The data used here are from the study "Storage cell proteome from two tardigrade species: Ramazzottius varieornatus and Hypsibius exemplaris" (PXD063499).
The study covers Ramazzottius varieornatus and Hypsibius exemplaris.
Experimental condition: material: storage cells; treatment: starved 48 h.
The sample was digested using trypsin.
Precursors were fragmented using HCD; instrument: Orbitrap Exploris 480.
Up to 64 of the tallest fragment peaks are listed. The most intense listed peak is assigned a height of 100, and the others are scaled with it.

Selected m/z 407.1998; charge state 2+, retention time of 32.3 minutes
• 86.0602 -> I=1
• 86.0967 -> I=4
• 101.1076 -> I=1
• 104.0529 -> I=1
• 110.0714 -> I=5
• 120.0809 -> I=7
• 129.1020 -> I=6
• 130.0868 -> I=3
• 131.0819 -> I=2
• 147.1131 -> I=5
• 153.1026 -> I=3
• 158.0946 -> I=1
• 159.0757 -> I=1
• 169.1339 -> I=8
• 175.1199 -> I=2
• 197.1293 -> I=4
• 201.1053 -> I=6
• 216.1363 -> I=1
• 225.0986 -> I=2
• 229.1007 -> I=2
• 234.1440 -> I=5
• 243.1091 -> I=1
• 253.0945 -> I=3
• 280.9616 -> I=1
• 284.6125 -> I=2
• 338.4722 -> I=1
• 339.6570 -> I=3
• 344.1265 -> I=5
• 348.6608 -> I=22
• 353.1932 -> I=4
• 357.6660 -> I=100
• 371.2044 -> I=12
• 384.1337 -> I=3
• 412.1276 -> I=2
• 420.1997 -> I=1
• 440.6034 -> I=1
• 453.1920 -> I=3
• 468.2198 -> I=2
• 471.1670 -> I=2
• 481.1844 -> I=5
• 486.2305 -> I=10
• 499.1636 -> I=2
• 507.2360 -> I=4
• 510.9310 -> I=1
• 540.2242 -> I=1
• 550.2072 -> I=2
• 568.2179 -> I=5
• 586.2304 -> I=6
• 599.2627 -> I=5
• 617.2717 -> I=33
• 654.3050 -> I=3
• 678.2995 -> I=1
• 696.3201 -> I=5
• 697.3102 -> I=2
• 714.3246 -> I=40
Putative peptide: VPMDHSK, probability 99%
Modifications: none; Monoisotopic mass: 812.3851 Da; Explained intensity: 83%; Bond coverage: 6 of 6; Species: Ramazzottius varieornatus; Specificity: one end was not made by the enzyme; Order taken from the database: none
Explained peaks:
• 86.0602 -> I=1 none
• 86.0967 -> I=4 none
• 101.1076 -> I=1 imm. K
• 104.0529 -> I=1 imm. M
• 110.0714 -> I=5 imm. H
• 120.0809 -> I=7 none
• 129.1020 -> I=6 y1-H2O+
• 130.0868 -> I=3 y1-NH3+
• 131.0819 -> I=2 none
• 147.1131 -> I=5 y1+
• 153.1026 -> I=3 none
• 158.0946 -> I=1 none
• 159.0757 -> I=1 none
• 169.1339 -> I=8 a2+
• 175.1199 -> I=2 none
• 197.1293 -> I=4 b2+
• 201.1053 -> I=6 int(PM-CO)
• 216.1363 -> I=1 y2-H2O+
• 225.0986 -> I=2 int(HS)
• 229.1007 -> I=2 int(PM)
• 234.1440 -> I=5 y2+
• 243.1091 -> I=1 none
• 253.0945 -> I=3 int(DH)
• 280.9616 -> I=1 none
• 284.6125 -> I=2 none
• 338.4722 -> I=1 none
• 339.6570 -> I=3 none
• 344.1265 -> I=5 int(PMD)
• 348.6608 -> I=22 y6-H2O++
• 353.1932 -> I=4 y3-H2O+
• 357.6660 -> I=100 y6++
• 371.2044 -> I=12 y3+
• 384.1337 -> I=3 int(MDH)
• 412.1276 -> I=2 none
• 420.1997 -> I=1 none
• 440.6034 -> I=1 none
• 453.1920 -> I=3 none
• 468.2198 -> I=2 y4-H2O+
• 471.1670 -> I=2 int(MDHS)
• 481.1844 -> I=5 int(PMDH)
• 486.2305 -> I=10 y4+
• 499.1636 -> I=2 none
• 507.2360 -> I=4 none
• 510.9310 -> I=1 none
• 540.2242 -> I=1 none
• 550.2072 -> I=2 none
• 568.2179 -> I=5 int(PMDHS)
• 586.2304 -> I=6 none
• 599.2627 -> I=5 y5-H2O+
• 617.2717 -> I=33 y5+
• 654.3050 -> I=3 none
• 678.2995 -> I=1 none
• 696.3201 -> I=5 y6-H2O+
• 697.3102 -> I=2 none
• 714.3246 -> I=40 y6+